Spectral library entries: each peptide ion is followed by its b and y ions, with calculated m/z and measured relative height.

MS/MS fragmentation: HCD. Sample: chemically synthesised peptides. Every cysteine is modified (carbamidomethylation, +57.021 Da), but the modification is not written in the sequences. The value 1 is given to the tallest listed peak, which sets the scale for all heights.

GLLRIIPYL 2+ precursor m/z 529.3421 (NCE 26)
• 132.1019: 0.20 [y1]
• 295.1652: 0.06 [y2]
• 333.7367: 0.05 [b6^2]
• 382.2631: 0.46 [b7^2]
• 392.2180: 0.54 [y3]
• 440.2980: 0.02 [b4]
• 463.7947: 0.04 [b8^2]
• 505.3021: 0.02 [y4]
• 553.3820: 0.06 [b5]
• 666.4661: 1.00 [b6]
• 774.4872: 0.01 [y6]
• 887.5713: 0.03 [y7]
• 926.5822: 0.40 [b8]

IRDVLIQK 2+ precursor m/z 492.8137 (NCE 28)
• 147.1128: 0.35 [y1]
• 270.1924: 0.03 [b2]
• 275.1714: 0.22 [y2]
• 299.1896: 0.03 [b5^2]
• 355.7316: 0.06 [b6^2]
• 385.2194: 0.07 [b3]
• 388.2554: 0.08 [y3]
• 419.7609: 0.03 [b7^2]
• 501.3395: 0.03 [y4]
• 597.3719: 0.64 [b5]
• 600.4079: 0.04 [y5]
• 710.4559: 1.00 [b6]
• 715.4349: 0.05 [y6]
• 838.5145: 0.58 [b7]

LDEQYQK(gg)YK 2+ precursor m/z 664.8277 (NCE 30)
• 147.1128: 0.21 [y1]
• 229.1183: 0.58 [b2]
• 310.1761: 0.34 [y2]
• 358.1609: 0.22 [b3]
• 422.2216: 0.03 [y5^2]
• 486.2195: 0.14 [b4]
• 550.7722: 0.06 [y7^2]
• 552.3140: 0.54 [y3]
• 608.2856: 0.15 [y8^2]
• 649.2828: 0.08 [b5]
• 680.3726: 0.47 [y4]
• 777.3414: 0.03 [b6]
• 843.4359: 1.00 [y5]
• 971.4945: 0.32 [y6]
• 1019.4792: 0.04 [b7]
• 1100.5371: 0.31 [y7]
• 1182.5426: 0.02 [b8]
• 1215.5641: 0.29 [y8]

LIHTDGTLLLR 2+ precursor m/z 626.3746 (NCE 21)
• 175.1190: 0.02 [y1]
• 227.1754: 0.03 [b2]
• 288.2030: 0.01 [y2]
• 364.2343: 0.16 [b3]
• 465.2820: 0.04 [b4]
• 513.2905: 1.00 [y9^2]
• 569.8326: 0.06 [y10^2]
• 580.3090: 0.04 [b5]
• 672.4403: 0.06 [y6]
• 787.4672: 0.07 [y7]
• 888.5149: 0.20 [y8]
• 1025.5739: 0.06 [y9]
• 1077.6302: 0.02 [b10]

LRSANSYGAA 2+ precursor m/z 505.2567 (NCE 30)
• 161.0921: 0.28 [y2]
• 218.1135: 0.12 [y3]
• 270.1924: 0.02 [b2]
• 315.1719: 0.05 [b6^2]
• 381.1768: 0.03 [y4]
• 396.7036: 0.02 [b7^2]
• 425.2143: 0.14 [b8^2]
• 428.2616: 0.02 [b4]
• 460.7329: 0.02 [b9^2]
• 542.3045: 0.10 [b5]
• 629.3365: 0.34 [b6]
• 792.3999: 0.35 [b7]
• 849.4213: 1.00 [b8]
• 920.4584: 0.13 [b9]

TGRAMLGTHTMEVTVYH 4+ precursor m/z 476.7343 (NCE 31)
• 156.0768: 1.00 [y1]
• 159.0764: 0.01 [b2]
• 259.1312: 0.02 [b5^2]
• 260.1317: 0.04 [y4^2]
• 315.1775: 0.03 [b3]
• 315.6732: 0.01 [b6^2]
• 319.1401: 0.48 [y2]
• 342.8432: 0.03 [b10^3]
• 386.2146: 0.04 [b4]
• 418.2085: 0.15 [y3]
• 463.2373: 0.17 [b9^2]
• 496.2429: 0.02 [b14^3]
• 513.7611: 0.34 [b10^2]
• 517.2551: 0.21 [b5]
• 519.2562: 0.28 [y4]
• 558.7607: 0.02 [y9^2]
• 579.2814: 0.13 [b11^2]
• 583.6201: 0.02 [b16^3]
• 601.6274: 0.03 [y16^3]
• 618.3246: 0.05 [y5]
• 637.7953: 0.04 [y11^2]
• 643.8026: 0.49 [b12^2]
• 687.3607: 0.03 [b7]
• 693.3369: 0.05 [b13^2]
• 694.3373: 0.04 [y12^2]
• 747.3672: 0.03 [y6]
• 788.4083: 0.06 [b8]
• 878.4077: 0.02 [y7]
• 925.4672: 0.03 [b9]
• 979.4553: 0.02 [y8]

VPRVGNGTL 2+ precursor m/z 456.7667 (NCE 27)
• 132.1019: 0.84 [y1]
• 197.1284: 0.07 [b2]
• 233.1496: 0.29 [y2]
• 290.1711: 0.03 [y3]
• 312.1848: 0.04 [b6^2]
• 340.6956: 0.08 [b7^2]
• 353.2296: 0.10 [b3]
• 391.2194: 0.29 [b8^2]
• 407.2325: 0.58 [y8^2]
• 452.2980: 0.09 [b4]
• 509.3195: 0.08 [b5]
• 560.3038: 0.03 [y6]
• 623.3624: 0.28 [b6]
• 680.3839: 0.76 [b7]
• 716.4050: 0.22 [y7]
• 781.4315: 0.94 [b8]
• 813.4577: 1.00 [y8]

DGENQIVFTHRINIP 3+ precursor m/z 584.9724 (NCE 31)
• 173.0557: 0.23 [b2]
• 302.0983: 0.23 [b3]
• 343.1976: 0.02 [y3]
• 375.2245: 0.33 [y6^2]
• 416.1412: 0.14 [b4]
• 425.7483: 0.34 [y7^2]
• 456.2816: 0.02 [y4]
• 499.2825: 0.96 [y8^2]
• 544.1998: 0.12 [b5]
• 548.8167: 1.00 [y9^2]
• 605.3588: 0.59 [y10^2]
• 612.3828: 0.36 [y5]
• 657.2839: 0.03 [b6]
• 669.3881: 0.13 [y11^2]
• 726.4095: 0.27 [y12^2]
• 749.4417: 0.26 [y6]
• 850.4894: 0.23 [y7]
• 997.5578: 0.26 [y8]
• 1096.6262: 0.15 [y9]
• 1209.7102: 0.03 [y10]

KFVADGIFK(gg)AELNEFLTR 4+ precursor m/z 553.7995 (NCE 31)
• 175.1190: 0.15 [y1]
• 268.6632: 0.05 [y4^2]
• 276.1707: 0.50 [b2]
• 374.2098: 0.13 [b9^3]
• 375.2391: 0.06 [b3]
• 389.2507: 1.00 [y3]
• 390.2060: 0.09 [y6^2]
• 446.2762: 0.13 [b4]
• 536.3191: 0.84 [y4]
• 561.3031: 0.15 [b5]
• 618.3246: 0.84 [b6]
• 660.8510: 0.08 [b11^2]
• 665.3617: 0.40 [y5]
• 667.8568: 0.34 [y10^2]
• 717.3930: 0.09 [b12^2]
• 731.4086: 0.63 [b7]
• 741.3910: 0.47 [y11^2]
• 774.4145: 0.09 [b13^2]
• 779.4046: 0.24 [y6]
• 838.9358: 0.06 [b14^2]
• 878.4771: 0.18 [b8]
• 892.4887: 0.15 [y7]
• 1021.5313: 0.11 [y8]
• 1092.5684: 0.23 [y9]

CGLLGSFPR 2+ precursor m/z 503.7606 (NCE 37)
• 175.1190: 0.18 [y1]
• 218.0594: 0.80 [b2]
• 272.1717: 0.14 [y2]
• 331.1435: 0.72 [b3]
• 419.2401: 0.07 [y3]
• 501.2490: 0.02 [b5]
• 506.2722: 0.12 [y4]
• 563.2936: 1.00 [y5]
• 676.3777: 0.80 [y6]
• 789.4617: 0.19 [y7]
• 846.4832: 0.21 [y8]

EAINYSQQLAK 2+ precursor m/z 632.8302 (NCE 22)
• 147.1128: 0.18 [y1]
• 201.0870: 0.36 [b2]
• 218.1499: 0.25 [y2]
• 314.1711: 0.21 [b3]
• 331.2340: 0.12 [y3]
• 419.2269: 0.02 [y7^2]
• 428.2140: 0.11 [b4]
• 459.2926: 0.13 [y4]
• 476.2484: 0.19 [y8^2]
• 532.7904: 0.47 [y9^2]
• 568.3090: 0.04 [y10^2]
• 587.3511: 0.18 [y5]
• 591.2773: 0.14 [b5]
• 674.3832: 1.00 [y6]
• 678.3093: 0.02 [b6]
• 806.3679: 0.02 [b7]
• 837.4465: 0.57 [y7]
• 951.4894: 0.90 [y8]
• 1047.5105: 0.07 [b9]
• 1064.5735: 0.16 [y9]
• 1118.5476: 0.06 [b10]

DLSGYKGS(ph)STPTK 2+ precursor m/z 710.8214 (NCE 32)
• 147.1128: 0.70 [y1]
• 229.1183: 0.76 [b2]
• 248.1605: 0.13 [y2]
• 316.1503: 0.16 [b3]
• 345.2133: 1.00 [y3]
• 373.1718: 0.11 [b4]
• 446.2609: 0.31 [y4]
• 536.2351: 0.21 [b5]
• 553.2499: 0.11 [y10^2]
• 596.7659: 0.20 [y11^2]
• 721.3515: 0.22 [b7]
• 885.4077: 0.10 [y8]
• 1192.5245: 0.17 [y11]